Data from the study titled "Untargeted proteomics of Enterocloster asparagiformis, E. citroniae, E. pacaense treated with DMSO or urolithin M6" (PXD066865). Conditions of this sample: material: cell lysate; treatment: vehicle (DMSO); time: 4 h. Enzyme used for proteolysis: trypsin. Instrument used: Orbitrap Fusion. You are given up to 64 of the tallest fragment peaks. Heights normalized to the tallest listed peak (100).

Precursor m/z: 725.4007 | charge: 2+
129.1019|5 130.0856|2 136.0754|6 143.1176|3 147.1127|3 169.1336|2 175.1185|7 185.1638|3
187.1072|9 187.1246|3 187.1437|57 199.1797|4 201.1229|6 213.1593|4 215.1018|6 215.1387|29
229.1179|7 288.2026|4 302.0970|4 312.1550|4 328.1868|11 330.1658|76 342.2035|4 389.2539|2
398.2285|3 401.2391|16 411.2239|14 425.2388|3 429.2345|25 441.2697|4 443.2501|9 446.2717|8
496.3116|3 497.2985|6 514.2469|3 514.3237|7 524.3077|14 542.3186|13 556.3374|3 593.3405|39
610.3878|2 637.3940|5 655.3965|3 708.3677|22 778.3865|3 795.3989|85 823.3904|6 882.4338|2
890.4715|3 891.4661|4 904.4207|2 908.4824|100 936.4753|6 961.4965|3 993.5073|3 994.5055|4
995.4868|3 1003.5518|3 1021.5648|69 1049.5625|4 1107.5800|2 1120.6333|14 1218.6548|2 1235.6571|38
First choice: TLDVLLSDFGTIR, 0.99
Mods: none
Theoretical neutral mass: 1448.7875 Da
Precursor mass error: -0.4 ppm
Share of listed intensity explained: 87%
Backbone bonds with an ion: 11 of 12
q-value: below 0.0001
Measured neutral mass: 1448.787 Da
Assignments:
129.1019|5(?) 130.0856|2(?) 136.0754|6(?) 143.1176|3(?) 147.1127|3(?) 169.1336|2(?) 175.1185|7(y(1)) 185.1638|3(internal-VL-CO)
187.1072|9(internal-DV-CO) 187.1246|3(?) 187.1437|57(a(2)) 199.1797|4(?) 201.1229|6(internal-LS) 213.1593|4(internal-VL) 215.1018|6(internal-DV) 215.1387|29(b(2))
229.1179|7(internal-LD) 288.2026|4(y(2)) 302.0970|4(?) 312.1550|4(b(3)-H2O) 328.1868|11(internal-LDV) 330.1658|76(b(3)) 342.2035|4(?) 389.2539|2(y(3))
398.2285|3(?) 401.2391|16(a(4)) 411.2239|14(b(4)-H2O) 425.2388|3(?) 429.2345|25(b(4)) 441.2697|4(internal-LDVL) 443.2501|9(?) 446.2717|8(y(4))
496.3116|3(?) 497.2985|6(?) 514.2469|3(?) 514.3237|7(a(5)) 524.3077|14(b(5)-H2O) 542.3186|13(b(5)) 556.3374|3(?) 593.3405|39(y(5))
610.3878|2(?) 637.3940|5(b(6)-H2O) 655.3965|3(b(6)) 708.3677|22(y(6)) 778.3865|3(?) 795.3989|85(y(7)) 823.3904|6(?) 882.4338|2(?)
890.4715|3(y(8)-H2O) 891.4661|4(?) 904.4207|2(?) 908.4824|100(y(8)) 936.4753|6(?) 961.4965|3(?) 993.5073|3(?) 994.5055|4(?)
995.4868|3(?) 1003.5518|3(y(9)-H2O) 1021.5648|69(y(9)) 1049.5625|4(?) 1107.5800|2(?) 1120.6333|14(y(10)) 1218.6548|2(?) 1235.6571|38(y(11))